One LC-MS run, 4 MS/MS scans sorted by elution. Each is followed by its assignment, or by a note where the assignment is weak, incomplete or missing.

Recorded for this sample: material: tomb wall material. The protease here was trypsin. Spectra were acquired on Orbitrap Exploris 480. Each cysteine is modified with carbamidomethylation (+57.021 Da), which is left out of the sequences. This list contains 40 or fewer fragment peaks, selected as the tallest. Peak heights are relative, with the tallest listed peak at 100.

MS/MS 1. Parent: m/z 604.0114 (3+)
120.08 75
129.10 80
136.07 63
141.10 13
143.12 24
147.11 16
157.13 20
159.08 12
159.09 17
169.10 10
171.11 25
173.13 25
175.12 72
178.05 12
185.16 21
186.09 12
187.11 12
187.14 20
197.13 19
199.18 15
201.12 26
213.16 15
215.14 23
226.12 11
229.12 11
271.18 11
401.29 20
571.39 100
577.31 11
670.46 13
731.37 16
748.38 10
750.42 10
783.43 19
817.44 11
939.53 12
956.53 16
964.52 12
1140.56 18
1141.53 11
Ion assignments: 175.12 is y1 +R; 401.29 is y3 +LL; 571.39 is y5 +GL; 670.46 is y6 +V; 783.43 is b7; 1140.56 is b11; 271.18 is y2-NH3
Peptide candidates: {"KLLDQGQAGDNVGLLLR": 0.90}

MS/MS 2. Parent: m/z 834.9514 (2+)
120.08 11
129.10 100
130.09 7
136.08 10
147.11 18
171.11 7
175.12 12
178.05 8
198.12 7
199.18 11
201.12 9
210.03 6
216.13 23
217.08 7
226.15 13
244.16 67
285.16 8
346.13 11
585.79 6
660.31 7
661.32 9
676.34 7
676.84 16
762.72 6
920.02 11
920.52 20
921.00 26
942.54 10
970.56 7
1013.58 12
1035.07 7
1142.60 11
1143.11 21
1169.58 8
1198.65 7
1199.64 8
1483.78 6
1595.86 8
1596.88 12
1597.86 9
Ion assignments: 175.12 is y1 +R; 942.54 is y9; 1013.58 is y10 +A; 1142.60 is y11 +Q[Deamidated]; 1199.64 is y12 +G; 199.18 is a2
Peptide candidates: {"LLDQGQ[Deamidated]AGDNVGLLVR": 0.55}

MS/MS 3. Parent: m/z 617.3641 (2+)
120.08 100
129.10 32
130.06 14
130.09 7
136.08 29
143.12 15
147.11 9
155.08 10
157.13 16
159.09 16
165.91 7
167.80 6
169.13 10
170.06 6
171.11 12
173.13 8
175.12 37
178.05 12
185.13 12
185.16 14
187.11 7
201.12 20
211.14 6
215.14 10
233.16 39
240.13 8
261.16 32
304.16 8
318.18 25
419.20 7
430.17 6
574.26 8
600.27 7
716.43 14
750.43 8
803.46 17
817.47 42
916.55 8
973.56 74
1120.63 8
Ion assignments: none
Peptide candidates: no reliable match

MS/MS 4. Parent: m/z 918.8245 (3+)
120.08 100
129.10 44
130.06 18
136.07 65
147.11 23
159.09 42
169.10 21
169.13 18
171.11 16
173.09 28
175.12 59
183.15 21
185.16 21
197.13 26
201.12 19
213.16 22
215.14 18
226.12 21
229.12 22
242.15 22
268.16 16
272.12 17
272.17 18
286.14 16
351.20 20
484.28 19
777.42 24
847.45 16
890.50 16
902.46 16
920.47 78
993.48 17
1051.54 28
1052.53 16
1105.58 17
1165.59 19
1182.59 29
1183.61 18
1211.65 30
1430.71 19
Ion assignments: 147.11 is y1 +K; 351.20 is y3 +GF; 777.42 is y8; 890.50 is y9 +I; 1105.58 is y11 +SQ; 272.12 is b3 +GVD; 484.28 is b5 +LV; 1182.59 is b12-H2O; 1183.61 is b12-NH3; 129.10 is a2; 286.14 is TPS internal; 120.08 is imm(F); 136.07 is imm(Y)
Peptide candidates: {"GVDLVIGFNTPSYTALSQIAAQGVGFK with an M+1 precursor": 0.90}